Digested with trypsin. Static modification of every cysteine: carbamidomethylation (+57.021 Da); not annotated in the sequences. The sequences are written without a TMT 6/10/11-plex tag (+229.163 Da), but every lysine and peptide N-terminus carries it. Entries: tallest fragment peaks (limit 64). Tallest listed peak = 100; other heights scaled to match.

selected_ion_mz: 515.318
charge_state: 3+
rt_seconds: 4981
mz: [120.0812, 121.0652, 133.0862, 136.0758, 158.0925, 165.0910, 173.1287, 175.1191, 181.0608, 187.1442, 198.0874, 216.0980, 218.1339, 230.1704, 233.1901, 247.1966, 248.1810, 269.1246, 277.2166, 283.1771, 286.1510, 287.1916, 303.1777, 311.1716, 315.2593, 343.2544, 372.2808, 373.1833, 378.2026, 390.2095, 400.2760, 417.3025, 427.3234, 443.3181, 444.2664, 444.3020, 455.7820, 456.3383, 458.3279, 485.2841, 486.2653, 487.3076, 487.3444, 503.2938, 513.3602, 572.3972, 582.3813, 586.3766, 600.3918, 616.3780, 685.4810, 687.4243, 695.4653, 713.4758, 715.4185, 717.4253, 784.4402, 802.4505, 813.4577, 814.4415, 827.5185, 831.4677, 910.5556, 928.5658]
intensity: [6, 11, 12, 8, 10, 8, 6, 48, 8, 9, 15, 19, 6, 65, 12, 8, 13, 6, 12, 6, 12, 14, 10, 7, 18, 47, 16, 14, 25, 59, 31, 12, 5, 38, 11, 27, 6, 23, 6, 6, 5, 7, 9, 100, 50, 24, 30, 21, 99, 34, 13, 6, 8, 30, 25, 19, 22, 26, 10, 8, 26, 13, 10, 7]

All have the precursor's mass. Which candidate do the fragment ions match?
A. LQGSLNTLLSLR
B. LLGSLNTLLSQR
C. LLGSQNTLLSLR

Option B.

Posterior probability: 99%
Labelled peaks: 158.0925 y1-NH3 | 175.1191 y1 | 198.0874 internal NT-H2O | 216.0980 internal NT | 230.1704 whole tag | 286.1510 y2-NH3 | 303.1777 y2 | 315.2593 a1 | 343.2544 b1 | 373.1833 y3-NH3 | 390.2095 y3 | 456.3383 b2 | 485.2841 y4-H2O | 486.2653 y4-NH3 | 503.2938 y4 | 513.3602 b3 | 572.3972 a4 | 582.3813 b4-H2O | 600.3918 b4 | 616.3780 y5 | 685.4810 a5 | 695.4653 b5-H2O | 713.4758 b5 | 717.4253 y6 | 813.4577 y7-H2O | 814.4415 y7-NH3 | 827.5185 b6 | 831.4677 y7 | 910.5556 b7-H2O | 928.5658 b7